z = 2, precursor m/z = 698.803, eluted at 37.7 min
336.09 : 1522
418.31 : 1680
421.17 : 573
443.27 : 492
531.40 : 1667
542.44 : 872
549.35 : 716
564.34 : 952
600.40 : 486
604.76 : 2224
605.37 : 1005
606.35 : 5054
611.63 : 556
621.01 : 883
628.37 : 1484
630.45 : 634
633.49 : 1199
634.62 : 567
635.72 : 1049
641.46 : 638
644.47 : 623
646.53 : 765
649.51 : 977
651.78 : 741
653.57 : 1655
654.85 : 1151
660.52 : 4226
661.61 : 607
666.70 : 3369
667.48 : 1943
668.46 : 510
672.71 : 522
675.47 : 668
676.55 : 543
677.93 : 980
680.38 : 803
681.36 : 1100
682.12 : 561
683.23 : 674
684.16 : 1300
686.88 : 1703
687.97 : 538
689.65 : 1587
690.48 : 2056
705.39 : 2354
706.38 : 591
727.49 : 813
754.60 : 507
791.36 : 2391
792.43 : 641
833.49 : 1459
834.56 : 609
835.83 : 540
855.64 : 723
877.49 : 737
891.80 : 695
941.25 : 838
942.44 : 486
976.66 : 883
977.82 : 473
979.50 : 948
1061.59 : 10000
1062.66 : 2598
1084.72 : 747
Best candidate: MGM[Oxidation]PMQVGMGWR, probability 95%
Calculated mass: 1395.5920 Da
Share of listed intensity explained: 44%
Protein match: Uncharacterized protein (Tb11.02.3180, Q385L8)
Residues: 40-51
Organism: Trypanosoma brucei
Precursor neutral mass: 1395.591 Da
Residues the ladder does not order: P4-M5, G10-R12
Peaks accounted for:
336.09  b3+
418.31  y3+
531.40  y9++ or y4-H2O+
549.35  y4+
564.34  b5+
604.76  y10++
606.35  y5+
633.49  y11++
705.39  y6+
706.38  y6+ isotope
791.36  b7+
792.43  b7+ isotope
833.49  y7+
834.56  y7+ isotope
979.50  b9+
1061.59  y9+
1062.66  y9+ isotope

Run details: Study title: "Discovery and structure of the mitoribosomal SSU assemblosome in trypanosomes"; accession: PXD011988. Taxonomy: Trypanosoma brucei brucei TREU927. Sample details: strain: TREU927; material: affinity-purified mitoribosomal small subunit assembly intermediate. For digestion, trypsin was used. The instrument used was LTQ Orbitrap Elite. Fragment m/z values are accurate only to about 0.5.